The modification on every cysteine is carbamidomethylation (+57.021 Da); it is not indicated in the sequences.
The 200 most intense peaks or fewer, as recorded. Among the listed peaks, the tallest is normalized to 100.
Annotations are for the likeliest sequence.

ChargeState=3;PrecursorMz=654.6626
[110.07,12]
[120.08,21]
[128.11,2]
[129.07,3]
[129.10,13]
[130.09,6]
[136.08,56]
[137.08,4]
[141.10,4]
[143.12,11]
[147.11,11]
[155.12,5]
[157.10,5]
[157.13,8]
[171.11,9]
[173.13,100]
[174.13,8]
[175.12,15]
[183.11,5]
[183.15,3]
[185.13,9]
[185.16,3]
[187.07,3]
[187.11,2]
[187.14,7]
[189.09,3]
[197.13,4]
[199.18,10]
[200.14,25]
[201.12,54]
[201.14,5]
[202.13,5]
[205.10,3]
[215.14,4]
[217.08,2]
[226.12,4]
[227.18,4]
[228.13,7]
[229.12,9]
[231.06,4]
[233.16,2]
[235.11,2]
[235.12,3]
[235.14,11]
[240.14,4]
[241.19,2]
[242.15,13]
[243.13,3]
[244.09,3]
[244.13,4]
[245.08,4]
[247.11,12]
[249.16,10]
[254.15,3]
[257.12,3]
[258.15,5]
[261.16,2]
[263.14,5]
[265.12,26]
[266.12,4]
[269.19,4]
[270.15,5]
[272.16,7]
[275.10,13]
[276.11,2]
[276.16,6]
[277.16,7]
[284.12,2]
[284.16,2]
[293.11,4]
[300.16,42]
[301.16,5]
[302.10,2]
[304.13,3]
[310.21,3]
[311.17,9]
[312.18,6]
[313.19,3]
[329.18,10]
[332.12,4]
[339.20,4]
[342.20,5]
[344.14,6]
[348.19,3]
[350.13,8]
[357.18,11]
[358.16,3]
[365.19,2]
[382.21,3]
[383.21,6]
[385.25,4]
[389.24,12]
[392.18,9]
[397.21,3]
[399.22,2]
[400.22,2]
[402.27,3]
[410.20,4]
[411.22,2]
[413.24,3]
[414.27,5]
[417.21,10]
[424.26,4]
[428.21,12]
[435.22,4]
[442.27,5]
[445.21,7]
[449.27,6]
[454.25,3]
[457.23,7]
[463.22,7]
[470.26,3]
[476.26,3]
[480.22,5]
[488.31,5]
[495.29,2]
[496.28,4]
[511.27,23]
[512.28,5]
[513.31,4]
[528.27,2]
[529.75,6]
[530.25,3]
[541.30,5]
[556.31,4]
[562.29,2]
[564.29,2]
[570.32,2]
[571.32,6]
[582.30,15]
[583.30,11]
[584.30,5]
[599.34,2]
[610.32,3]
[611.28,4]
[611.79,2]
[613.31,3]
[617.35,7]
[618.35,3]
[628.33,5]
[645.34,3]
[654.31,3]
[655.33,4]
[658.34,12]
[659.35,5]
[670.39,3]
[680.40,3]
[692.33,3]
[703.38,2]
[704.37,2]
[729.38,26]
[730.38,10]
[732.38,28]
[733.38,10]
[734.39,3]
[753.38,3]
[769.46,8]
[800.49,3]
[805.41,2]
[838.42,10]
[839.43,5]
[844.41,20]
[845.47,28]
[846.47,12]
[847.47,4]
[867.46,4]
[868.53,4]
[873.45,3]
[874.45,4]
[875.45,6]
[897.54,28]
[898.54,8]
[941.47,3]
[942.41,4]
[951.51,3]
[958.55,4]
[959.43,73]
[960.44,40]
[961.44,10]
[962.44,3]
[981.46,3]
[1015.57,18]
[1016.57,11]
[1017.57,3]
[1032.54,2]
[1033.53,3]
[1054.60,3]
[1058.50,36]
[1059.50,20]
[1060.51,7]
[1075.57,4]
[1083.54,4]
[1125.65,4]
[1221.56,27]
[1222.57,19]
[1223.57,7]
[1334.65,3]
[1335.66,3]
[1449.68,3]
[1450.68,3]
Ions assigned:
173.13	a2+
959.43	y9+
136.08	imm(Y)
201.12	b2+
300.16	int. LAD
960.44	y9+ iso1
1058.50	y10+
1221.56	y11+
729.38	y7+
511.27	y5+
120.08	imm(F)
844.41	y8+
1059.50	y10+ iso1
1222.57	y11+ iso1
175.12	y1+
242.15	int. LAG
658.34	y6+
110.07	imm(H)
143.12	int. GL-CO
357.18	int. GLAD
235.14	int. YV-CO
249.16	int. IY-CO
961.44	y9+ iso2
730.38	y7+ iso1
329.18	b4+
171.11	int. GL
311.17	b4-H2O+
392.18	int. DIY
185.13	int. LA
229.12	int. DI
174.13	a2+ iso1
157.13	int. LA-CO
277.16	int. IY
272.16	b3+
463.22	int. ADIY
1060.51	y10+ iso2
1223.57	y11+ iso2
529.75	y10++
383.21	y3+
659.35	y6+ iso1
442.27	b5+
512.28	y5+ iso1
628.33	b7+
202.13	b2+ iso1
183.11	b2-H2O+
480.22	y9++
414.27	a5+
263.14	int. YV
301.16	int. LAD iso1
137.08	imm(Y) iso1
611.28	y11++
231.06	int. N[Deamidated]D
942.41	y9-NH3+
513.31	b6+
424.26	b5-H2O+
1334.65	y12+
530.25	y10++ iso1
454.25	y4+
313.19	int. AGLA
254.15	b3-H2O+
187.07	int. AD
610.32	b7-H2O+
962.44	y9+ iso3
1449.68	y13+
1335.66	y12+ iso1
129.07	int. AG
413.24	int. LADI
1450.68	y13+ iso1
302.10	int. N[Deamidated]DA
611.79	y11++ iso1
495.29	b6-H2O+
365.19	y7++
Shortlist:
#1 SLAGLADIYVN[Deamidated]DAFGAAHR (0.99)
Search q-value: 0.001; Taxon: Dehalobacter restrictus; Neutral mass: 1960.966 Da; Stretches of unproven order: S1-L2, A17-H18

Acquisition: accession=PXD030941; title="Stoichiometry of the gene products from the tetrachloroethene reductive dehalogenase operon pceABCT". Sample source (organism): Dehalobacter restrictus. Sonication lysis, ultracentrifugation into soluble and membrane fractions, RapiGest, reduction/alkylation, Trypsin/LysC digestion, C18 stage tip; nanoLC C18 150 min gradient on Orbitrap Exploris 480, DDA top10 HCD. Proteolysis was carried out with trypsin. Acquired on Orbitrap Exploris 480 with HCD.